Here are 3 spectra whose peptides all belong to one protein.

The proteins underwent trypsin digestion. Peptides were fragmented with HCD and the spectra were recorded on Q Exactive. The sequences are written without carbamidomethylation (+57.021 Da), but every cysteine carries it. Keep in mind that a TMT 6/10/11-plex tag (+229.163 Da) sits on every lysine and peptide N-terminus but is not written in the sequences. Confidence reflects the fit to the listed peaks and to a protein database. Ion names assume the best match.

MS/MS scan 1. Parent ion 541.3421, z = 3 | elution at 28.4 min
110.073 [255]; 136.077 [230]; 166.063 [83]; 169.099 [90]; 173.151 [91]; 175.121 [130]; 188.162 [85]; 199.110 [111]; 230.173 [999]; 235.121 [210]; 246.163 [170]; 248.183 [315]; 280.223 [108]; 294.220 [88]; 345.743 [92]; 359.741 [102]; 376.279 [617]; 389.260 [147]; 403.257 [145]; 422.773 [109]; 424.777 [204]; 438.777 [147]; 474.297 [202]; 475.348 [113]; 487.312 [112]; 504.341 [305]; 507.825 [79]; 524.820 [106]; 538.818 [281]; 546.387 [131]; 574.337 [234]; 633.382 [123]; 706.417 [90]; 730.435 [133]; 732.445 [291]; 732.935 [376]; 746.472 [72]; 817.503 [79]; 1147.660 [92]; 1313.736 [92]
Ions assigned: y1 376.279, y2 475.348, y3 546.387, y5 746.472, y6 817.503, b1++ 294.220, b2++ 359.741, b3++ 403.257, b4++ 438.777, b5++ 474.297, b6++ 538.818, b7 1147.660, b7++ 574.337, whole tag 230.173
Proposed peptide: KMSAAEAVK - almost certain

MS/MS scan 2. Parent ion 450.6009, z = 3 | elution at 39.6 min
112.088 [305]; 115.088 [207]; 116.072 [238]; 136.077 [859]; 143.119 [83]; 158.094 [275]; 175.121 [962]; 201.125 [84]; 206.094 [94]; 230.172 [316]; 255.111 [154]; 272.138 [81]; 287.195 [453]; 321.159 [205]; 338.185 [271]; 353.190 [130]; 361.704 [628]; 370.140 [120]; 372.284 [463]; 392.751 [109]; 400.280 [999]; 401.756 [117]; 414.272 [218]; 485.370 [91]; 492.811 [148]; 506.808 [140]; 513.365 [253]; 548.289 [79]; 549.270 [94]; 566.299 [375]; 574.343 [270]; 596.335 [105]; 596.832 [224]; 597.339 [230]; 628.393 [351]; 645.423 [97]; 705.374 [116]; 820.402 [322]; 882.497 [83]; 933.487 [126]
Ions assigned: y1 175.121, y2 338.185, y4 566.299, y5++ 361.704, b1 287.195, b2 400.280, b3 513.365, b4 628.393, b5++ 392.751, b7++ 506.808, y1-NH3 158.094, y2-NH3 321.159, y4-H2O 548.289, y4-NH3 549.270, y5-NH3 705.374, y5-NH3++ 353.190, y6-NH3 820.402, y7-NH3 933.487, b6-NH3 882.497, a2 372.284, a3 485.370, int(DR) 272.138, R-NH3 immonium 112.088, Y immonium 136.077, whole tag 230.172
Proposed peptide: GLIDRDLYR - almost certain

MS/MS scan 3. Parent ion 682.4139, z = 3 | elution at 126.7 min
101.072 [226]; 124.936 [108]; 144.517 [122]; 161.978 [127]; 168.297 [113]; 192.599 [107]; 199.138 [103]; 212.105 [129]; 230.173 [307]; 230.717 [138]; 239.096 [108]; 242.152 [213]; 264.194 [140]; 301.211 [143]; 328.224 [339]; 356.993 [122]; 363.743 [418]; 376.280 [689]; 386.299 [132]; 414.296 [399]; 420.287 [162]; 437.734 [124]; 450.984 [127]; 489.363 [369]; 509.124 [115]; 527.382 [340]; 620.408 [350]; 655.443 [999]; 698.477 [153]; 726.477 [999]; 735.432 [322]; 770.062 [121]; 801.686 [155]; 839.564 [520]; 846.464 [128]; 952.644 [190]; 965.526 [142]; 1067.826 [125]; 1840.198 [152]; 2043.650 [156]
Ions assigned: y1 376.280, y2 489.363, y3 620.408, y4 735.432, y6 965.526, b1 301.211, b2 414.296, b3 527.382, b4 655.443, b5 726.477, b6 839.564, b7 952.644, y5-H2O 846.464, a2 386.299, int(LQ) 242.152, Q immonium 101.072, whole tag 230.173
Proposed peptide: ALLQAILQTEDMLK - almost certain

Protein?
Desmoplakin (Dsp, E9Q557, Mus musculus).